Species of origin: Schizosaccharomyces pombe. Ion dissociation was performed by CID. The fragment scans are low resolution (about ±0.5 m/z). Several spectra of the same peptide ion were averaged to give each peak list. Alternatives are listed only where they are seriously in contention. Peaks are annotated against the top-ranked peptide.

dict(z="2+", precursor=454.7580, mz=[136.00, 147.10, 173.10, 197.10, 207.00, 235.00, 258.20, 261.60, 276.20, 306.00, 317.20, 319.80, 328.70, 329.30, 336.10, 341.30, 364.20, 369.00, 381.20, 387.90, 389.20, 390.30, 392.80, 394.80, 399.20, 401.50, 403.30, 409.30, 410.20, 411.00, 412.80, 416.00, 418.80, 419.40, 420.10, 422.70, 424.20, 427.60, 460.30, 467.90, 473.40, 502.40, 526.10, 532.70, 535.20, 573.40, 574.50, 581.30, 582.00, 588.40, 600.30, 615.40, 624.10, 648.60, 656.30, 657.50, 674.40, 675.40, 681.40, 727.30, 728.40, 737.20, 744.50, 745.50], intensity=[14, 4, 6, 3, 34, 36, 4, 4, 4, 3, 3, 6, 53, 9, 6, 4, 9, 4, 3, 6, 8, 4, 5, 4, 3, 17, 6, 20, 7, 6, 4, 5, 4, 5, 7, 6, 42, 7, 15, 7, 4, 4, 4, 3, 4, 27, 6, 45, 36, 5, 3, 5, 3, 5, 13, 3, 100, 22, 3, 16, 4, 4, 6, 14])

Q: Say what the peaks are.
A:
| m/z | ion |
|---|---|
| 147.10 | y1 |
| 207.00 | a2 |
| 235.00 | b2 |
| 258.20 | y2-18 |
| 276.20 | y2 |
| 336.10 | b3 |
| 364.20 | y7-18(2+) |
| 389.20 | y3 |
| 460.30 | y4 |
| 573.40 | y5 |
| 574.50 | y5 13C |
| 615.40 | b6-18 |
| 674.40 | y6 |
| 675.40 | y6 13C |
| 745.50 | y7 |

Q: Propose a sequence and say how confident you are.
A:
1) YATLALEK | very high, 99%

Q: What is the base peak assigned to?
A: What appears at m/z 674.40 is y6, namely the last 6 residues (TLALEK), charge 1+.

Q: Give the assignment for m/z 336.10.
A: The ion observed at m/z 336.10 is b3. It represents the first 3 residues (YAT), charge 1+.

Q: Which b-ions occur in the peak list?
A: b2 and b3.

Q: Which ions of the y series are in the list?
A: y1, y2, y3, y4, y5, y6 and y7.